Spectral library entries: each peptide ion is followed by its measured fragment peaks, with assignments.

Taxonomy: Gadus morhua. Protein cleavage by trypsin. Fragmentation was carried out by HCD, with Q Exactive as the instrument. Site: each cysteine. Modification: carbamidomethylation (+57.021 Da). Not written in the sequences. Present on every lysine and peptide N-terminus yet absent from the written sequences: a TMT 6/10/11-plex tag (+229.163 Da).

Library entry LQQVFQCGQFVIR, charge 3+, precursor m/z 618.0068
• 110.072   23.68
• 120.081   96.53 = immonium F
• 125.216   3.19
• 125.222   3.14
• 125.226   5.36
• 125.233   6.49
• 125.236   4.53
• 125.241   5.23
• 125.243   6.72
• 125.245   8.69
• 125.253   6.76
• 125.262   3.32
• 125.274   3.09
• 125.280   4.86
• 125.284   11.30
• 125.292   4.37
• 125.302   10.45
• 125.320   3.07
• 133.043   5.69 = immonium C(cam)
• 136.076   11.21
• 158.092   4.23 = y1-NH3+
• 159.092   5.00
• 165.102   8.13
• 175.119   25.71 = y1+
• 177.102   4.16
• 183.113   4.33
• 186.087   5.01 = int(GQ)
• 197.545   3.79
• 197.551   10.76
• 219.149   4.27
• 230.170   48.19 = whole tag
• 236.160   7.84
• 240.098   3.95
• 244.673   5.56
• 248.181   51.71
• 271.176   4.95 = y2-NH3+
• 272.070   3.60
• 276.134   9.58 = int(FQ)
• 288.203   7.92 = y2+
• 290.186   6.65
• 300.189   4.34
• 315.259   8.31 = a1+
• 318.181   3.59
• 333.155   5.01 = int(GQF)
• 343.254   29.71 = b1+
• 346.118   10.38 = int(QCG)
• 360.281   4.48
• 376.275   31.64
• 387.271   5.80 = y3+
• 433.297   8.85
• 443.318   3.34 = a2+
• 457.150   3.96
• 457.297   4.56
• 471.313   49.54 = b2+
• 475.344   3.07
• 488.339   19.73
• 489.360   6.34
• 490.320   5.06
• 493.186   3.86 = int(FQCG)
• 495.253   3.54
• 501.049   6.74
• 523.324   4.73
• 534.341   13.70 = y4+
• 544.366   3.96
• 551.347   4.47
• 560.396   5.10
• 571.376   17.19 = a3+
• 572.401   4.90
• 572.859   5.85
• 591.365   4.58
• 599.371   100.00 = b3+
• 601.351   9.87
• 604.218   3.42
• 604.365   5.85
• 621.376   3.79
• 645.373   3.31 = y5-NH3+
• 662.398   5.39 = y5+
• 670.415   5.62
• 670.445   13.88 = a4+
• 670.929   3.32
• 675.403   8.83
• 686.440   3.59
• 698.440   47.63 = b4+
• 702.394   3.33 = y6-NH3+
• 719.420   25.02 = y6+
• 734.402   5.20
• 768.482   4.01
• 774.472   7.71
• 783.499   6.89
• 817.512   3.20 = a5+
• 825.503   16.31
• 845.508   12.67 = b5+
• 879.451   39.77 = y7+
• 924.570   5.52
• 990.482   12.34 = y8-NH3+
• 1007.509   21.62 = y8+
• 1120.541   4.05
• 1154.578   13.93 = y9+
• 1333.364   4.41
• 1741.509   3.91
Probability correct: 0.99

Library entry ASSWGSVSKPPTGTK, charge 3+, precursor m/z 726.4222
• 110.072   8.61
• 115.050   4.12
• 120.081   32.80
• 125.230   5.12
• 125.233   5.37
• 125.238   2.99
• 125.241   4.29
• 125.248   7.66
• 125.250   14.94
• 125.254   4.83
• 125.258   2.82
• 125.261   3.26
• 125.268   3.44
• 125.270   5.01
• 125.279   3.34
• 125.285   3.25
• 125.287   7.93
• 125.289   13.63
• 125.298   2.81
• 125.306   5.59
• 125.308   8.49
• 125.312   3.07
• 125.327   3.38
• 136.076   3.87
• 138.055   4.32
• 172.072   3.59
• 173.150   2.80
• 175.119   2.84
• 184.072   3.53
• 186.153   2.71
• 188.160   4.97
• 229.167   3.49
• 230.170   68.57 = whole tag
• 247.177   3.29
• 248.181   100.00
• 273.212   3.38 = a1+
• 301.207   10.24 = b1+
• 315.259   2.86
• 343.254   3.15
• 366.726   4.04 = y5++
• 376.276   18.57 = y1+
• 388.240   6.61 = b2+
• 415.253   16.83 = y6++
• 436.755   2.77
• 475.271   7.87 = b3+
• 477.324   4.39 = y2+
• 500.920   3.96
• 501.082   9.38
• 501.233   4.75
• 505.318   5.18
• 534.345   7.63 = y3+
• 593.880   4.02 = y7++
• 604.007   3.12
• 613.338   3.30
• 635.393   5.74 = y4+
• 637.398   5.01 = y8++
• 660.888   16.72
• 661.351   3.72 = b4+
• 665.879   6.08 = b9-H2O++
• 672.372   3.63
• 674.383   6.82
• 674.885   27.18 = b9++
• 694.930   23.63
• 711.747   2.92
• 718.373   4.47 = b5+
• 720.420   4.11 = precursor-H2O+++
• 732.446   21.55 = y5+
• 758.958   5.10 = y11++
• 805.405   11.26 = b6+
• 811.486   2.75 = y6-H2O+
• 822.962   2.76
• 828.495   3.31
• 829.499   72.00 = y6+
• 851.997   3.48 = y12++
• 871.470   6.76
• 904.472   8.84 = b7+
• 910.500   3.37
• 939.029   5.13 = y14++
• 973.496   2.85 = b8-H2O+
• 974.546   3.77
• 975.048   5.55
• 991.504   6.37 = b8+
• 1002.564   4.16
• 1008.534   8.65
• 1010.068   7.77
• 1010.568   17.91
• 1011.068   24.65
• 1011.571   33.78
• 1053.545   2.74
• 1173.624   2.88
• 1191.636   3.88
• 1193.648   5.40
• 1273.784   3.71 = y8+
• 1320.768   2.88 = a9+
• 1333.422   5.31
• 1348.757   4.20 = b9+
• 1741.530   3.41
• 1868.017   3.69
• 2004.216   2.76
• 2004.399   5.52
Probability correct: 0.99